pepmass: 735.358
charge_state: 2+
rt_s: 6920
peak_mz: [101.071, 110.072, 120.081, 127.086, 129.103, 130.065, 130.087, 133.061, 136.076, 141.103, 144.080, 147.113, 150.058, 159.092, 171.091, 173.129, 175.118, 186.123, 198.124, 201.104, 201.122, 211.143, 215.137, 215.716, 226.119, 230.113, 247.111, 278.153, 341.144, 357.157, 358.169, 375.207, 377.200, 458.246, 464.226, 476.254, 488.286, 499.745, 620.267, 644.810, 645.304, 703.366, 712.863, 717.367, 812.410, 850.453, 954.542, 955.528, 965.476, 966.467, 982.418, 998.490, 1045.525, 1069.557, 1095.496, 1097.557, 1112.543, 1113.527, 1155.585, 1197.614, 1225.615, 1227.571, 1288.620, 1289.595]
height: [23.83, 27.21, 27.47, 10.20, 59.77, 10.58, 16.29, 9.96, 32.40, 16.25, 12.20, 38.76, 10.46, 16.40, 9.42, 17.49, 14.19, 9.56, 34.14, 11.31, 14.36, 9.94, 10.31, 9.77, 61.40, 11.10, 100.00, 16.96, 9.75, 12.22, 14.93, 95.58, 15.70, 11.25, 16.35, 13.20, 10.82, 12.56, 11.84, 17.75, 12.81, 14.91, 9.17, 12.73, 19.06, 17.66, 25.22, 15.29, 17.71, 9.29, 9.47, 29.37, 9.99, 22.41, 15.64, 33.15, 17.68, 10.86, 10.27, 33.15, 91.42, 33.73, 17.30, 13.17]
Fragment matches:
- y1 +K, 147.113
- y2 +M, 278.153
- y3 +P, 375.207
- y4 +L, 488.286
- y7 +FSQ, 850.453
- y8 +D, 965.476
- y9 +F, 1112.543
- y10 +D, 1227.571
- b3 +GK[+57.0215]D, 358.169
- b5 +FD, 620.267
- b8 +FSQ, 982.418
- b9 +L, 1095.496
- y1-18, 129.103
- y1-17, 130.087
- b2-17, 226.119
- b3-17, 341.144
- Q immonium, 101.071
- F immonium, 120.081
First choice: GK[+57.0215]DFDFSQLPMK (50%); alternatively [+57.0215]-GKDFDFSQLPMK (20%)
The fragments leave the site open.
Observed mass: 1468.701 Da

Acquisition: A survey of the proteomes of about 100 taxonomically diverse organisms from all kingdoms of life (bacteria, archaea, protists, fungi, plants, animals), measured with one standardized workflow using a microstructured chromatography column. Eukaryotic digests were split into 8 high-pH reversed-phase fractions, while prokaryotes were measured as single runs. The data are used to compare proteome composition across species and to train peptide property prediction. The sample: organism: Gallus gallus; fraction: high-pH fraction 7. The enzyme used for digestion was trypsin. Mass spectrometer: Q Exactive. Fragmentation method: HCD.